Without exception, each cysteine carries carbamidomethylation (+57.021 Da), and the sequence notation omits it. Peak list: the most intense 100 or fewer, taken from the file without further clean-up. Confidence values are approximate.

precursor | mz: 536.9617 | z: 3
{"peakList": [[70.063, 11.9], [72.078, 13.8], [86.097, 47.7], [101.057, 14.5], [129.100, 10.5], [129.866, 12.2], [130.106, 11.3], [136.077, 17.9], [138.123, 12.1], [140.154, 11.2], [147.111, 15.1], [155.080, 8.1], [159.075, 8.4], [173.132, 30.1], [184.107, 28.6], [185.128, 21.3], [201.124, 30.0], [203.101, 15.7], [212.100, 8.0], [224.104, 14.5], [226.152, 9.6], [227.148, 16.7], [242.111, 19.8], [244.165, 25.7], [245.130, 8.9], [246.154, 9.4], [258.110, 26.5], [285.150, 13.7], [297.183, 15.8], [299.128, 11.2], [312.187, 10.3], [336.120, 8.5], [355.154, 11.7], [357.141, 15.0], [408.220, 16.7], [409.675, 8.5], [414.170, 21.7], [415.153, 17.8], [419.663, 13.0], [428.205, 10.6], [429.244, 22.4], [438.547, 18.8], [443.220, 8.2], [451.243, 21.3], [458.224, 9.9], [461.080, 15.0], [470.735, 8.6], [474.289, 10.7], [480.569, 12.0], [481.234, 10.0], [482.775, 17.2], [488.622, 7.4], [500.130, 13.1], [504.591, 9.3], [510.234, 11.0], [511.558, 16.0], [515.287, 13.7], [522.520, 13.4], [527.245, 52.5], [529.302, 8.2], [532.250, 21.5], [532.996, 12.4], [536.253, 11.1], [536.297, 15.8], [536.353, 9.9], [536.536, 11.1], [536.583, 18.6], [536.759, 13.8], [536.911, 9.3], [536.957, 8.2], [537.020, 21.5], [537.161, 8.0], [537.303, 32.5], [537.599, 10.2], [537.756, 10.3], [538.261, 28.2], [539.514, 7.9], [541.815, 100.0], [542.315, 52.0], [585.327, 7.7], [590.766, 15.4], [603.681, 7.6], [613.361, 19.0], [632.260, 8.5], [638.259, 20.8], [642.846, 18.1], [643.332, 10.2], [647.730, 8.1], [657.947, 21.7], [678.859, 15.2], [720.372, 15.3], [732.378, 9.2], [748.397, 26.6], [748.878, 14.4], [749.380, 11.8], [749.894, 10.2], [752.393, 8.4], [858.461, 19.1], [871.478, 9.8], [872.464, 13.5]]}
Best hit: LGT[-18.0106]ASDPKDTIVGQPK (confidence 0.75)
Measured neutral mass: 1607.863 Da
Peak identities: 541.815 y10^2+, 527.245 b6, 542.315 y10^2+ isotope, 86.097 imm(L/I), 748.397 y15^2+, 244.165 y2, 429.244 y4, 242.111 internal T[-18.0106]AS, 642.846 y12^2+, 147.111 y1, 357.141 internal T[-18.0106]ASD, 224.104 internal T[-18.0106]AS-H2O, 72.078 imm(V), 70.063 imm(P), 226.152 a3, 752.393 b8, 536.957 p^3+

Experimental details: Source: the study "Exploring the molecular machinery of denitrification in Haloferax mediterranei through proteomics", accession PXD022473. The sample under study is from Haloferax mediterranei ATCC 33500. Experimental condition: strain: R-4 (ATCC 33500); material: membrane fraction (detergent micelles); genotype: wild type; treatment: anaerobic with 50 mM nitrate (denitrifying); time: 6 days anaerobic incubation; medium: 20% salt water with 0.5% yeast extract; extract: Triton X-100 solubilised membrane proteins; method: reversed-phase peptide LC, positive ESI QTOF, Auto MS/MS. Digested with trypsin. Fragmentation was done with CID.